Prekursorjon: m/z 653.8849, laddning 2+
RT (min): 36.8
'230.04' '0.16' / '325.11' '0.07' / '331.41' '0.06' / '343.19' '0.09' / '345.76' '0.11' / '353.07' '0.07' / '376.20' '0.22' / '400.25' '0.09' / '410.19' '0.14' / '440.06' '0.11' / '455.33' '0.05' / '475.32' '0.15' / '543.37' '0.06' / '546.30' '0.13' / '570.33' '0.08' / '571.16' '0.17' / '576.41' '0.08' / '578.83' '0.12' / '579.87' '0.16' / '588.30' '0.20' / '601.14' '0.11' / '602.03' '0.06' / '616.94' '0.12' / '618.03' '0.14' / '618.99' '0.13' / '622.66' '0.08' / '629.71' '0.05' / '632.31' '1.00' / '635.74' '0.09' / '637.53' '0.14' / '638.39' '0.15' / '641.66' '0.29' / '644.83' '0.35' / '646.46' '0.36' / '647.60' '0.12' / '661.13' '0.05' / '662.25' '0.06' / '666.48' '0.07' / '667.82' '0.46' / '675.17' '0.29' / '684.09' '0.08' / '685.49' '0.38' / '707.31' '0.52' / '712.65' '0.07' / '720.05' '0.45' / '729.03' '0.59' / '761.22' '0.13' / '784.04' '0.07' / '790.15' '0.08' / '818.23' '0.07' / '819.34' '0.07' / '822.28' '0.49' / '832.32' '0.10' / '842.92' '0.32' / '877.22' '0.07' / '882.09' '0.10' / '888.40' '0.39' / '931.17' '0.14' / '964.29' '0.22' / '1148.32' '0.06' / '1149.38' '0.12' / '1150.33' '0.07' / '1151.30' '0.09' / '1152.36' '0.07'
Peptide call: [+229.1629]-LSSDEAVK[+229.1629]
How sure: 0.99
Lower-ranked matches: nothing close
Calculated monoisotopic mass: 1305.7546 Da | Error: +0.5 ppm | Matched intensity: 27% | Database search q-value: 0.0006 | Protein's organism: Mus musculus | Precursor neutral mass: 1305.755 Da
Peak assignments:
ion	m/z
b4	632.31
precursor-H2O²⁺	644.83
y4	675.17
y1	376.20
y7	964.29
y2	475.32
b7	931.17
b5	761.22
y3	546.30
b6	832.32
b1	343.19
y5	790.15
y6	877.22

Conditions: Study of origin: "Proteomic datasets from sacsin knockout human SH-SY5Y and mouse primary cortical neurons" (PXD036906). The sample was prepared from Mus musculus. enzyme=trypsin. Fragmentation was done with CID. Fragment tolerance: 0.5 m/z.